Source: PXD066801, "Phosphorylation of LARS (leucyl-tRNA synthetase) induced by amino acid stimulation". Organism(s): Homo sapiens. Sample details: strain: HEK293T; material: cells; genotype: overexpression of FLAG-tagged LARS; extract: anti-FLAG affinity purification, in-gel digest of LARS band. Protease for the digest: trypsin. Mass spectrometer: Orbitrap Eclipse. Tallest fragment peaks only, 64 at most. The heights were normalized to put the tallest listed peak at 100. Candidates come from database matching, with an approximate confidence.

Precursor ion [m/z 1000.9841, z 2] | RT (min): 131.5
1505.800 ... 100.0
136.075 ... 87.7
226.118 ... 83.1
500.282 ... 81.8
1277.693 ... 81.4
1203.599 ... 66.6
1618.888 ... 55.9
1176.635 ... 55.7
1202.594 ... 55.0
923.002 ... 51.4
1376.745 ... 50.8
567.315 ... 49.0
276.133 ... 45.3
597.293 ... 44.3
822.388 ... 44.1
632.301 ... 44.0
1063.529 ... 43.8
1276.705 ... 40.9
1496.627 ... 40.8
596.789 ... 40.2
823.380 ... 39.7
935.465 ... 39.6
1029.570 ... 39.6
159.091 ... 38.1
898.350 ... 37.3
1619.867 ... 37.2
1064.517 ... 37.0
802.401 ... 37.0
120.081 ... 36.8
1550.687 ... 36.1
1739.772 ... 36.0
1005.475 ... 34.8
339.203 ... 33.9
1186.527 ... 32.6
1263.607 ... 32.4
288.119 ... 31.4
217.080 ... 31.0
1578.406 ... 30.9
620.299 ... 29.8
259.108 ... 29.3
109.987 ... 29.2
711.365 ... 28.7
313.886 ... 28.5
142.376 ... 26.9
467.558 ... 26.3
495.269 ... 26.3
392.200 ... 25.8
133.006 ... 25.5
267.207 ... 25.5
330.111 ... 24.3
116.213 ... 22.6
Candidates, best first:
#1 FQSSAVMALQEASEAYLVG 85%
Modifications: none | Explained intensity: 20% | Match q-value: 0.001 | Termini: one end was not made by the enzyme | Residues the ladder does not order: F1-Q2, S3-V6, M7-A8, E11-A12, S13-A15, Y16-G19
Identified fragments: imm(Y) 136.08, b2 276.13, b8 822.39, b10 1063.53, b9 935.47, imm(F) 120.08, b15 1550.69, b12 1263.61, b6 620.30, b2-NH3 259.11